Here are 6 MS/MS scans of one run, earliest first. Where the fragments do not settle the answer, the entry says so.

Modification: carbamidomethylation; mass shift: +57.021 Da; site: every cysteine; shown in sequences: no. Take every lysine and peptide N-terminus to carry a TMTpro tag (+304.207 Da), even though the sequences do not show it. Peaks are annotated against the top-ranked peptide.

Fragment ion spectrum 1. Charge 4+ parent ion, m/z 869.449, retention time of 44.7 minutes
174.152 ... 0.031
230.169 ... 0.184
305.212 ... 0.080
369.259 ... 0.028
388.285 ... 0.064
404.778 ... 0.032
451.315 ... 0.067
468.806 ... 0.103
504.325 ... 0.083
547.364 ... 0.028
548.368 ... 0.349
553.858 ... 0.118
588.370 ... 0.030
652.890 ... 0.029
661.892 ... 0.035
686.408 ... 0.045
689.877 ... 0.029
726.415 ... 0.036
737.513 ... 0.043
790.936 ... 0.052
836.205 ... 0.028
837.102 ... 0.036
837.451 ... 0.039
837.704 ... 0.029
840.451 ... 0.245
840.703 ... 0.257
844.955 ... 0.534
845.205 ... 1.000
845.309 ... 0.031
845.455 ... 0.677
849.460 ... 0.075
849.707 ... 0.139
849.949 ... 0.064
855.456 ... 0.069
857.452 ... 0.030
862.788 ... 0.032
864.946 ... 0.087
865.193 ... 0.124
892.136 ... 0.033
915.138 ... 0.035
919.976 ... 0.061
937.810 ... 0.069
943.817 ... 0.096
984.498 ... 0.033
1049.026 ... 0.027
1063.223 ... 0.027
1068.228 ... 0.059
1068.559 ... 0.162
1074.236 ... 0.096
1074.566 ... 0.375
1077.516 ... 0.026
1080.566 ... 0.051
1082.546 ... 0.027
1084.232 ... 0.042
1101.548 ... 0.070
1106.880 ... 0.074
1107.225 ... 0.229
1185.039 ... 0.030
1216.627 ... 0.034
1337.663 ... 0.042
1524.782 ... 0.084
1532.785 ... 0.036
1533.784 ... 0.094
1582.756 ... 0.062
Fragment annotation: 305.212 tag ion, 369.259 b1++, 404.778 b2++, 451.315 y1+, 468.806 b3++, 504.325 b4++, 548.368 y2+, 553.858 b5++, 588.370 b6-H2O++, 652.890 b7-H2O++, 661.892 b7++, 689.877 y7++, 726.415 b8++, 737.513 b1+, 790.936 b9++, 844.955 prec-H3PO4++++, 845.205 prec-H3PO4++++ 13C, 845.455 prec-H3PO4++++ 13C2, 855.456 b10++, 862.788 b15+++, 864.946 prec-H2O++++, 865.193 prec-NH3++++, 919.976 b11++, 984.498 b12++, 1049.026 b13++, 1185.039 y15++
Peptide: KAQAVSEEEEEEEGKSSS(ph)PK - tentative or KAQAVSEEEEEEEGKSS(ph)SPK - doubtful or KAQAVSEEEEEEEGKS(ph)SSPK - doubtful

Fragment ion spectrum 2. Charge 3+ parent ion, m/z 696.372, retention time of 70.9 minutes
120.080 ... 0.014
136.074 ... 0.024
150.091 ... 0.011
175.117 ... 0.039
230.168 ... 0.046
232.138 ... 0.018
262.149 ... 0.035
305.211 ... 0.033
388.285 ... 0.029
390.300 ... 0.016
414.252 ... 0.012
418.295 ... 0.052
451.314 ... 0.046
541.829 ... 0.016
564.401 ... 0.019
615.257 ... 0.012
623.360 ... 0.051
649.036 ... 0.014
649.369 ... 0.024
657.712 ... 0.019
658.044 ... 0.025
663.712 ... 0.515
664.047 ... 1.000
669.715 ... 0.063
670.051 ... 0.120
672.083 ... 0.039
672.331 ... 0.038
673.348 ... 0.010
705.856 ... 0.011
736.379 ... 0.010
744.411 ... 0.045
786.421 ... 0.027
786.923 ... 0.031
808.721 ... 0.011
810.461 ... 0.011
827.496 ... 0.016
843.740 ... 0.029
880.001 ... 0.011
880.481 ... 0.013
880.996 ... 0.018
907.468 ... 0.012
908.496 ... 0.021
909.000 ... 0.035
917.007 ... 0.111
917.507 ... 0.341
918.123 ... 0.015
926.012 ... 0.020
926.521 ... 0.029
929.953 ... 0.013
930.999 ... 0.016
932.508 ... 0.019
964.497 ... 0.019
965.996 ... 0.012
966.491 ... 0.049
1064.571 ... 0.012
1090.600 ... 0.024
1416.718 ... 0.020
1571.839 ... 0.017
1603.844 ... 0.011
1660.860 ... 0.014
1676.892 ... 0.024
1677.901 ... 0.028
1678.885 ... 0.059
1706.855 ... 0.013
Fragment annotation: 136.074 immonium Y, 175.117 y1+, 232.138 y2+, 305.211 tag ion, 390.300 a1+, 414.252 y4++, 418.295 b1+, 541.829 y7++, 623.360 y8++, 663.712 prec-H3PO4+++, 664.047 prec-H3PO4+++ 13C, 744.411 b5-H3PO4+, 786.421 y12-H3PO4++, 786.923 y12-H3PO4++ 13C, 827.496 y4+, 907.468 b6-H3PO4+, 964.497 b7-H3PO4+, 1571.839 y12-H3PO4+
Peptide: IGEGT(ph)YGVVYKGR - confident
Bonds covered: 6 of 12

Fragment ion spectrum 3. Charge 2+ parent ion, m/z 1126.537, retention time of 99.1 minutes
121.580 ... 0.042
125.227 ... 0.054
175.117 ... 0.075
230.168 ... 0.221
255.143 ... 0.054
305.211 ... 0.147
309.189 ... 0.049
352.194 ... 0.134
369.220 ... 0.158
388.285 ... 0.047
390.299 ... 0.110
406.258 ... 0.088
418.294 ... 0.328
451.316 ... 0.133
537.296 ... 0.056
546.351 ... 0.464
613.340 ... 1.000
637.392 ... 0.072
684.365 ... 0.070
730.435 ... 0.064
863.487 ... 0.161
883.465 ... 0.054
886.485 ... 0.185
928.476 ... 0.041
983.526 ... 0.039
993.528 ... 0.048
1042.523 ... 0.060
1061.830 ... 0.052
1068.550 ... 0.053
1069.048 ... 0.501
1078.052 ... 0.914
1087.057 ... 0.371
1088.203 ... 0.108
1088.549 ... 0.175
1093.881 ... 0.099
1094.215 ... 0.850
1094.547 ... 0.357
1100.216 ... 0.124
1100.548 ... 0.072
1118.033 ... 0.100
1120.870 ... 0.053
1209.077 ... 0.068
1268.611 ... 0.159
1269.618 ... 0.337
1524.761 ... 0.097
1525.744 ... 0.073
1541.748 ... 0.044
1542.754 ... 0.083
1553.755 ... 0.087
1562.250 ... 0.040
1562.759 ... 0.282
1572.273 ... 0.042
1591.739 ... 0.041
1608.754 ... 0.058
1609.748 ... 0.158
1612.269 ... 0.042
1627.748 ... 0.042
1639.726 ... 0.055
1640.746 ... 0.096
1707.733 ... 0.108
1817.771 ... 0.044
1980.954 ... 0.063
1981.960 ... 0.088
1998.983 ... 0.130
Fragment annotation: 175.117 y1+, 255.143 y2-NH3+, 305.211 tag ion, 352.194 y3-NH3+, 369.220 y3+, 390.299 a1+, 418.294 b1+, 546.351 b2+, 613.340 y5+, 730.435 b4+, 886.485 b6-H3PO4+, 928.476 y8+, 983.526 b7-H3PO4+, 1042.523 y9+, 1118.033 prec-NH3++, 1268.611 y11+, 1541.748 b12-H3PO4+, 1608.754 y15-H3PO4+, 1639.726 b12+, 1817.771 y16-NH3+
Peptide: LQPSSS(ph)PENSLDPFPPR - leaning or LQPSS(ph)SPENSLDPFPPR - doubtful

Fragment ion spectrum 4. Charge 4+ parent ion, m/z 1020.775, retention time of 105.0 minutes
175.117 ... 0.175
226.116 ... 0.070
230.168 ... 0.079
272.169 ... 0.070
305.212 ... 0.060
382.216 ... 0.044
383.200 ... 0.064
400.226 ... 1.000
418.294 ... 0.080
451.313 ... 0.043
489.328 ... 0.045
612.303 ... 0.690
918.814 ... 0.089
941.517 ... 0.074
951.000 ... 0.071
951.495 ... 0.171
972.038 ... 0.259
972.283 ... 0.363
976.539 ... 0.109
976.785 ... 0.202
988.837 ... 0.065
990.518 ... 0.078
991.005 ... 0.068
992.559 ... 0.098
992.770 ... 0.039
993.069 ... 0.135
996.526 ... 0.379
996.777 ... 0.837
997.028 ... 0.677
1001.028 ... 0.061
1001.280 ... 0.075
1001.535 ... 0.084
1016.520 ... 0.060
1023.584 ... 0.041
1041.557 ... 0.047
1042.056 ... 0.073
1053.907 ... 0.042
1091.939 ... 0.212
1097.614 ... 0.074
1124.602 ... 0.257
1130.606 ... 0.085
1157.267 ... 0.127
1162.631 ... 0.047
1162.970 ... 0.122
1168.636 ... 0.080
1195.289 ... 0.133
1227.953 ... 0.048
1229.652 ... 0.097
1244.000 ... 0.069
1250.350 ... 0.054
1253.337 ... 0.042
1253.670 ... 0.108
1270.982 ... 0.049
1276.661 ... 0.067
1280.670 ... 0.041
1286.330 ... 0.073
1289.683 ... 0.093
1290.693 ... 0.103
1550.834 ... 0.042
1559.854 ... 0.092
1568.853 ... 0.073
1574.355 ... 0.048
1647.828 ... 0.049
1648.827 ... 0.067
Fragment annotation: 175.117 y1+, 226.116 internal PAG, 305.212 tag ion, 382.216 y3-H2O+, 383.200 y3-NH3+, 400.226 y3+, 418.294 b1+, 489.328 b2+, 612.303 y5+, 951.000 y17++, 1016.520 prec-NH3++++, 1041.557 b14-H3PO4++, 1042.056 b14-H3PO4++ 13C, 1229.652 b10-H3PO4+, 1647.828 y15+, 1648.827 y15+ 13C
Peptide: LAAAEETAVS(ph)PRKS(ph)PRPAGPQLFLPDPDPQR - leaning or LAAAEET(ph)AVSPRKS(ph)PRPAGPQLFLPDPDPQR - doubtful

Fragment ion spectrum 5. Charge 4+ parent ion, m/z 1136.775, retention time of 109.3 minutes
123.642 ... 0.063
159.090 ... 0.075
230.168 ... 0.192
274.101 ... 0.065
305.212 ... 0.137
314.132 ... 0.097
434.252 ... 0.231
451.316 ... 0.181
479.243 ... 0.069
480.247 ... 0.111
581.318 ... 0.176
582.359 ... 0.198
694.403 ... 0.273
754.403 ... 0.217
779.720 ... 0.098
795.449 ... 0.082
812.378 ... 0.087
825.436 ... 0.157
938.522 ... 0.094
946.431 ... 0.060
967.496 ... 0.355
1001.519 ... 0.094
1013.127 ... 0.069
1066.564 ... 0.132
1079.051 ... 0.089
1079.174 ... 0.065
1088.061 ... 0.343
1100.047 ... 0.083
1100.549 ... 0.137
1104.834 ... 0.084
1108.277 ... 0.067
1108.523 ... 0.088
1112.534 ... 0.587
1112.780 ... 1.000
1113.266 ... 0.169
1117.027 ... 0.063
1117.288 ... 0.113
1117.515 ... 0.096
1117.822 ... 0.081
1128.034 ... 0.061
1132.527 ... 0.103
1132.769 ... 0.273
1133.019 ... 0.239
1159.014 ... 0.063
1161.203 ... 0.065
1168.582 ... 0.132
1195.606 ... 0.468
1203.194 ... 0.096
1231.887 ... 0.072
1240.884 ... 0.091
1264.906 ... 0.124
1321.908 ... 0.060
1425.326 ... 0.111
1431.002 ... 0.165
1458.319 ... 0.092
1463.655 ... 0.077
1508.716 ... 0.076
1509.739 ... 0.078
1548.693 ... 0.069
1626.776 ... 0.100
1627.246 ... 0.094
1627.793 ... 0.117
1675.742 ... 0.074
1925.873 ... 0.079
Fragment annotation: 159.090 immonium W, 274.101 internal TGD, 305.212 tag ion, 314.132 internal PTD, 434.252 b1+, 451.316 y1+, 581.318 b2+, 582.359 y2+, 694.403 b3+, 754.403 y4+, 795.449 b4+, 825.436 y5+, 938.522 y6+, 967.496 b6+, 1066.564 b7+, 1100.047 y14-H3PO4++, 1100.549 y14-H3PO4++ 13C, 1132.527 prec-NH3++++, 1132.769 prec-NH3++++ 13C, 1133.019 prec-NH3++++ 13C2, 1159.014 b18-H3PO4++, 1168.582 y15-H3PO4++, 1195.606 b8+, 1508.716 b11+
Peptide: EFITGDVEPTDAESEWHS(ph)ENEEEEKLAGDMK - fairly confident
Bonds covered: 13 of 30

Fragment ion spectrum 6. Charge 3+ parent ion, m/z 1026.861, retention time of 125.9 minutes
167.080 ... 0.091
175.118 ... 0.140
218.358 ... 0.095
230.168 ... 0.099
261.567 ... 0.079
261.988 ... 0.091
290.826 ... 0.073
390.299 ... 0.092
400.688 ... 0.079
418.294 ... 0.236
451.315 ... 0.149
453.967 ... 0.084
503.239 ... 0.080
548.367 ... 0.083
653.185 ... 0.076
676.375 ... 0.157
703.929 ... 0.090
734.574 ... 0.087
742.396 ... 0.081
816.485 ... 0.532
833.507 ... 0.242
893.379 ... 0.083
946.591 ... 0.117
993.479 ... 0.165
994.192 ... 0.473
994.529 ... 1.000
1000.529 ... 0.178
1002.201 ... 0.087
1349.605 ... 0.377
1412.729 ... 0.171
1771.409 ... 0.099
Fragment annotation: 175.118 y1+, 390.299 a1+, 418.294 b1+, 676.375 b3+, 703.929 y9++, 816.485 y11++, 833.507 y4+, 946.591 y5+, 993.479 b6+, 994.192 prec-H3PO4+++, 994.529 prec-H3PO4+++ 13C, 1349.605 b10-H3PO4+
Peptide: IEEAMDGSET(ph)PQLFTVLPEKR - leaning or IEEAMDGS(ph)ETPQLFTVLPEKR - doubtful

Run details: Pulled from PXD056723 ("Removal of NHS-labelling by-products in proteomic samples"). Species listed for the study: Homo sapiens and Bos taurus. The study develops a post-labelling treatment to reverse over-labelling of serine, threonine and tyrosine residues by NHS-ester isobaric (TMT) reagents, aiming to improve identification and quantitation. A BSA/casein digest was treated with methanol, ammonium hydroxide, hydroxylamine or methylamine, and TMTpro-labelled Expi293 human cell peptides were quenched with Tris, hydroxylamine or methylamine, then pooled and phospho-enriched to test compatibility with phosphopeptides. Recorded for this sample: strain: Expi293; material: cell line tryptic peptides; treatment: pooled quench conditions; extract: phosphopeptide enriched (Zr IMAC); pooled channels: Tris, hydroxylamine, methylamine quench. Enzyme used for proteolysis: trypsin. Spectra from Orbitrap Ascend, fragmentation method HCD.